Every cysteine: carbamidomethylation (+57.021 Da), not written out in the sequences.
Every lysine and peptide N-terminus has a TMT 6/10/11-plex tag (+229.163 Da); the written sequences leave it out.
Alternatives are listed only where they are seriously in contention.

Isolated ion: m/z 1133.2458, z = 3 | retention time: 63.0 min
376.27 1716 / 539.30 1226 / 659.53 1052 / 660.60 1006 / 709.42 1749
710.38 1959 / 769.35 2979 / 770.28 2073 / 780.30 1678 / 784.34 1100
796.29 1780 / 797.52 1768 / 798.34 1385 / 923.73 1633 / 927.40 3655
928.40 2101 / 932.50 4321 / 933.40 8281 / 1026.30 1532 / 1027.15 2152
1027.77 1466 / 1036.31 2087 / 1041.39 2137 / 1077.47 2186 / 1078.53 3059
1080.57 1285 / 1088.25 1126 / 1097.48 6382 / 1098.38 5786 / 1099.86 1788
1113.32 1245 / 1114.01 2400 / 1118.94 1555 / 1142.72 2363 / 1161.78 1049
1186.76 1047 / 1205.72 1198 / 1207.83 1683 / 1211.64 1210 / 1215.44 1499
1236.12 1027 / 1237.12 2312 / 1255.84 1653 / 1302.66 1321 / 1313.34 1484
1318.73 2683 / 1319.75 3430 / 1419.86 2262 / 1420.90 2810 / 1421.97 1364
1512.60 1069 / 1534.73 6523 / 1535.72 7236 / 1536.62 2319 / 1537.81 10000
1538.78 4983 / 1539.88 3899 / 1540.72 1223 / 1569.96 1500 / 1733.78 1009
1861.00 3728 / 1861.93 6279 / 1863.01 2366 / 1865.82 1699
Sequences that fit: {"NFPDQFVQITDPTQPETIAVMSWM[Oxidation]K": "95%"}
Modifications: oxidation on M24
Chemical formula: C148[13C]8H239N33[15N]2O45S2
Monoisotopic mass: 3396.7140 Da
Error: +0.5 ppm
Share of listed intensity explained: 44%
Bond coverage: 12 of 24
Neutral mass: 3396.716 Da
Peak labels:
376.27 1716 [y1] / 539.30 1226 [?] / 659.53 1052 [?] / 660.60 1006 [?] / 709.42 1749 [y3]
710.38 1959 [?] / 769.35 2979 [y11²⁺] / 770.28 2073 [?] / 780.30 1678 [?] / 784.34 1100 [?]
796.29 1780 [y4] / 797.52 1768 [?] / 798.34 1385 [?] / 923.73 1633 [?] / 927.40 3655 [y5]
928.40 2101 [y5+i] / 932.50 4321 [y14²⁺] / 933.40 8281 [?] / 1026.30 1532 [y6] / 1027.15 2152 [?]
1027.77 1466 [?] / 1036.31 2087 [?] / 1041.39 2137 [?] / 1077.47 2186 [b7] / 1078.53 3059 [?]
1080.57 1285 [y7-NH3] / 1088.25 1126 [y17-H2O²⁺] / 1097.48 6382 [y7] / 1098.38 5786 [?] / 1099.86 1788 [?]
1113.32 1245 [?] / 1114.01 2400 [?] / 1118.94 1555 [?] / 1142.72 2363 [?] / 1161.78 1049 [?]
1186.76 1047 [b19²⁺] / 1205.72 1198 [b8] / 1207.83 1683 [?] / 1211.64 1210 [?] / 1215.44 1499 [?]
1236.12 1027 [b20²⁺] / 1237.12 2312 [?] / 1255.84 1653 [?] / 1302.66 1321 [?] / 1313.34 1484 [?]
1318.73 2683 [b9] / 1319.75 3430 [?] / 1419.86 2262 [b10] / 1420.90 2810 [?] / 1421.97 1364 [?]
1512.60 1069 [?] / 1534.73 6523 [b11] / 1535.72 7236 [b11+i] / 1536.62 2319 [?] / 1537.81 10000 [y11]
1538.78 4983 [y11+i] / 1539.88 3899 [?] / 1540.72 1223 [?] / 1569.96 1500 [?] / 1733.78 1009 [?]
1861.00 3728 [b14] / 1861.93 6279 [?] / 1863.01 2366 [?] / 1865.82 1699 [?]

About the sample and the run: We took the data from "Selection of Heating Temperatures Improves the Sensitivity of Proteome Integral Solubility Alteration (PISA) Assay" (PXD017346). Taxon: Homo sapiens. Conditions of this sample: material: cell line lysate. The protease here was trypsin. Spectra were acquired by CID fragmentation; the instrument was Orbitrap Fusion. Fragment masses are of low resolution, good to about 0.5 m/z.